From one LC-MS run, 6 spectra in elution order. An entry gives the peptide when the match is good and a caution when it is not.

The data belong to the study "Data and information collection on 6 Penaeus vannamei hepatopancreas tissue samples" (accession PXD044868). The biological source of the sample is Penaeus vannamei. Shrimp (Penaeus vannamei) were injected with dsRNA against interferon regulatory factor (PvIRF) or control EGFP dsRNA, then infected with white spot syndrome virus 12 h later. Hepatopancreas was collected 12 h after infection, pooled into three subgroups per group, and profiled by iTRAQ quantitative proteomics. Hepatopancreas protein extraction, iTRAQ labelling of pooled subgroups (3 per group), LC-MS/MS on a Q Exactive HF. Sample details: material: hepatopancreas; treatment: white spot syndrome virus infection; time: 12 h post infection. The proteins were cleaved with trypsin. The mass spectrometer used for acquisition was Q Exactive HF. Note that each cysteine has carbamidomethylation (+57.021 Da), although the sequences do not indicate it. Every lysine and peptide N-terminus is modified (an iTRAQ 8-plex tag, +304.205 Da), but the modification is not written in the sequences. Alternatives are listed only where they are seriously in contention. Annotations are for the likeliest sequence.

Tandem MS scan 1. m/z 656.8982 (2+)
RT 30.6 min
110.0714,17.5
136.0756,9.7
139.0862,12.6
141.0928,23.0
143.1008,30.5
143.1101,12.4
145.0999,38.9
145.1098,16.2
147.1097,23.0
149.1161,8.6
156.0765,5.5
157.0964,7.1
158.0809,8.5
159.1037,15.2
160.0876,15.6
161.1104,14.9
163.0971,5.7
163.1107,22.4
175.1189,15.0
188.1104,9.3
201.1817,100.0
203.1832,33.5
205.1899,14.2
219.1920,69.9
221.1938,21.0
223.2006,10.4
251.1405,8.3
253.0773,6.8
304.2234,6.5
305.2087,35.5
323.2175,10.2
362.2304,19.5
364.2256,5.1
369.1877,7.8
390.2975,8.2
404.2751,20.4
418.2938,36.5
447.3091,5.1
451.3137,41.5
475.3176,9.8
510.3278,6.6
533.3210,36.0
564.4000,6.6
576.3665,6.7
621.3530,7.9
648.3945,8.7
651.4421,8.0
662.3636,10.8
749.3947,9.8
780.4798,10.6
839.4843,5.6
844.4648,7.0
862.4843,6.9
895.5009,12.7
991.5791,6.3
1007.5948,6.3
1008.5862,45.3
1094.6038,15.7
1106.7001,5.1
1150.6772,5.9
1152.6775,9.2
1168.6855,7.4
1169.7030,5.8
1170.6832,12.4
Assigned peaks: none
Rank 1: no reliable match

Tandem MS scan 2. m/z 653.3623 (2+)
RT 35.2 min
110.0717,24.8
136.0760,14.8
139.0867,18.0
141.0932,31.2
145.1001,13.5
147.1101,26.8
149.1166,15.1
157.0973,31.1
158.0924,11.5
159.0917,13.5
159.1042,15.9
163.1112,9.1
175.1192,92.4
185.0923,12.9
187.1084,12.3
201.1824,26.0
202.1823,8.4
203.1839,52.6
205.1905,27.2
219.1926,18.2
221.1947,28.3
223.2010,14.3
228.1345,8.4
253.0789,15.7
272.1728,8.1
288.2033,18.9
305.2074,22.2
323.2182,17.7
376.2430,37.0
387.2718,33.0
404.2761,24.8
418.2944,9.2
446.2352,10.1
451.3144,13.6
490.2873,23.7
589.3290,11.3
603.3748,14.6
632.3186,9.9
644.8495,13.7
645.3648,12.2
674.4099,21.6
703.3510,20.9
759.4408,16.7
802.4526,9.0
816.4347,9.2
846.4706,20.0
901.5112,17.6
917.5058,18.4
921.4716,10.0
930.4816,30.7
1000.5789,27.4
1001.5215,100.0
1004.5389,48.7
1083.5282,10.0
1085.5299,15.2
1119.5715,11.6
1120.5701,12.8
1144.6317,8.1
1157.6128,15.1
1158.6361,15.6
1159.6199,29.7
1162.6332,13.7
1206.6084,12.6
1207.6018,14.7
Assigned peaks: 175.12 -> y1 | 446.24 -> y4 | 632.32 -> y5 | 703.35 -> y6 | 816.43 -> y7 | 930.48 -> y8 | 376.24 -> b1 | 490.29 -> b2 | 603.37 -> b3 | 674.41 -> b4 | 158.09 -> y1-NH3 | 644.85 -> p-NH3 2+ | 159.09 -> immonium W
Rank 1: ANIAWAAER (prob. 90%)
Error: -3.3 ppm | Order taken from the database: A6-E8

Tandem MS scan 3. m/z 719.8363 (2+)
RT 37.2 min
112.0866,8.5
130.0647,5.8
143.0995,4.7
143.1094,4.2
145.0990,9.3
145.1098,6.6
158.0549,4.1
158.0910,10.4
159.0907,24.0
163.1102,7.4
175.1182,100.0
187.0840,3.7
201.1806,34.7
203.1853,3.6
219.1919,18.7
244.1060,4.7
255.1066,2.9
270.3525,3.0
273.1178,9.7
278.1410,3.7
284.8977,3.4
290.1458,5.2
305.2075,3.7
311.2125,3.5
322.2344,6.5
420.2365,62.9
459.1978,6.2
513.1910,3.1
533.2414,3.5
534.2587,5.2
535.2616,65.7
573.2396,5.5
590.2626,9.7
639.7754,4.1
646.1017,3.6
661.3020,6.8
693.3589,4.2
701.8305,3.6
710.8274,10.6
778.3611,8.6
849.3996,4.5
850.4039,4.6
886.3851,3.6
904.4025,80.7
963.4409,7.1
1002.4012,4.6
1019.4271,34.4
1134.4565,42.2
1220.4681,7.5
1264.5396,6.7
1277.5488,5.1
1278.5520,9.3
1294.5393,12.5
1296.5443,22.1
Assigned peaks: 175.12 -> y1 | 290.15 -> y2 | 533.24 -> y4 | 590.26 -> y5 | 661.30 -> y6 | 904.40 -> y8 | 1019.43 -> y9 | 420.24 -> b1 | 535.26 -> b2 | 778.36 -> b4 | 849.40 -> b5 | 963.44 -> b7 | 1264.54 -> b9 | 158.09 -> y1-NH3 | 273.12 -> y2-NH3 | 459.20 -> y3-NH3 | 573.24 -> y5-NH3 | 886.39 -> y8-H2O | 1002.40 -> y9-NH3 | 710.83 -> p-H2O 2+ | 244.11 -> WG internal | 112.09 -> immonium R-NH3 | 159.09 -> immonium W | 850.40 -> b5 iso1
Rank 1: DDWGAGGWDR (prob. 98%)
Error: +0.0 ppm | Order taken from the database: W3-G4

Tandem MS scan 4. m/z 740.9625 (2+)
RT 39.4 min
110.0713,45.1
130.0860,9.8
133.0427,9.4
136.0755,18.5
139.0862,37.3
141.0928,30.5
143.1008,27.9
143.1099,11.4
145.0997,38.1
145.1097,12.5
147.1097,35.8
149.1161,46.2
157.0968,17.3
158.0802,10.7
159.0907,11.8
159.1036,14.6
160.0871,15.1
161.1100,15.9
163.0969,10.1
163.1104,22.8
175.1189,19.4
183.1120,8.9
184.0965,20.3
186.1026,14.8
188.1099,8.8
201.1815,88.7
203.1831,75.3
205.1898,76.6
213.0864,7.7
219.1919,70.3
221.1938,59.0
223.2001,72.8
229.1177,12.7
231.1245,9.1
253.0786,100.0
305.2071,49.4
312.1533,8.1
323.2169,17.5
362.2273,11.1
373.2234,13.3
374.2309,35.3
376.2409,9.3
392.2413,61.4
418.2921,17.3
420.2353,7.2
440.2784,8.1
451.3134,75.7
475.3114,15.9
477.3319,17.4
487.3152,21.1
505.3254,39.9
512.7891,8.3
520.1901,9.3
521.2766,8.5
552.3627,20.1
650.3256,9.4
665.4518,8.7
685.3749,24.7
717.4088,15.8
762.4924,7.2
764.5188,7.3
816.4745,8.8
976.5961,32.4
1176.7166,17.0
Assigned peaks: 451.31 -> y1 | 552.36 -> y2 | 665.45 -> y3 | 764.52 -> y4 | 440.28 -> y5 2+ | 976.60 -> y6 | 392.24 -> b1 | 505.33 -> b2 | 717.41 -> b4 | 816.47 -> b5 | 487.32 -> b2-H2O | 477.33 -> a2
Rank 1: SIPDVLTK (prob. 95%)
Error: -1.2 ppm | Order taken from the database: none

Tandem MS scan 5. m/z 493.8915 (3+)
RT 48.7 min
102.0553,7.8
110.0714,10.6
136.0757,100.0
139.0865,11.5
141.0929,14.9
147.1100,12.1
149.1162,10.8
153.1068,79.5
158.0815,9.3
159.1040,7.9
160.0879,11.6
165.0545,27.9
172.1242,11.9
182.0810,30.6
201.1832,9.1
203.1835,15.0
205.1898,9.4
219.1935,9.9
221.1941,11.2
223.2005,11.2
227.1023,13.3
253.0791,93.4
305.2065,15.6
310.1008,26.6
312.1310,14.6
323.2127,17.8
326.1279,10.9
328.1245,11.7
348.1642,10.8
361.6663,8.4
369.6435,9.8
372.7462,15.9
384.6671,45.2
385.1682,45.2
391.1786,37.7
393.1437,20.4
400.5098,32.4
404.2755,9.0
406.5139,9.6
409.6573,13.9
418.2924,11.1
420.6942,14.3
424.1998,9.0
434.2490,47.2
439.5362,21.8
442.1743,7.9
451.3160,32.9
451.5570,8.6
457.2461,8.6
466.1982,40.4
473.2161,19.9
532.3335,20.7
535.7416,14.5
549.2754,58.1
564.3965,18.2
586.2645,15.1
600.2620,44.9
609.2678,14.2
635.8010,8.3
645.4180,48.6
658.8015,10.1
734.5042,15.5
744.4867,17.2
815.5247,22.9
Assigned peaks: none
Rank 1: no reliable match

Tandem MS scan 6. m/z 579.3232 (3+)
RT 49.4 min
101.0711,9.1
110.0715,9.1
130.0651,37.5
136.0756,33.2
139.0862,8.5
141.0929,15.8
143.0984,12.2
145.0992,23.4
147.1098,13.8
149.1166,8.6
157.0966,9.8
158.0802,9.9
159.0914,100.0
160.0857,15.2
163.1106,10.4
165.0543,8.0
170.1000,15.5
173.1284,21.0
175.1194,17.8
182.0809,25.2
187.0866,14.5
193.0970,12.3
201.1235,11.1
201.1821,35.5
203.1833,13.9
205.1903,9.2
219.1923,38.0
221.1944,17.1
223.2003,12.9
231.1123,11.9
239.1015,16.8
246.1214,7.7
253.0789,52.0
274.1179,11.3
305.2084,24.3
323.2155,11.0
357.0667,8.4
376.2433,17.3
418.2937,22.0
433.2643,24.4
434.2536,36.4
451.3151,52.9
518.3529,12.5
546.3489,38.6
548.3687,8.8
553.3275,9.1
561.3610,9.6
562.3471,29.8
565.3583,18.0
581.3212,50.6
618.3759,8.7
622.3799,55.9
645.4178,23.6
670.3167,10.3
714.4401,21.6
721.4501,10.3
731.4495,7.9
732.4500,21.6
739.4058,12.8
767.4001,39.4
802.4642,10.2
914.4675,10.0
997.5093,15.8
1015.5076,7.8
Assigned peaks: 451.32 -> y1 | 565.36 -> y2 | 622.38 -> y3 | 721.45 -> y4 | 434.25 -> b1 | 581.32 -> b2 | 767.40 -> b3 | 914.47 -> b4 | 1015.51 -> b5 | 997.51 -> b5-H2O | 553.33 -> a2 | 739.41 -> a3 | 159.09 -> immonium W
Rank 1: EFWFTVGNK (prob. 99%)
Error: -4.4 ppm | Order taken from the database: none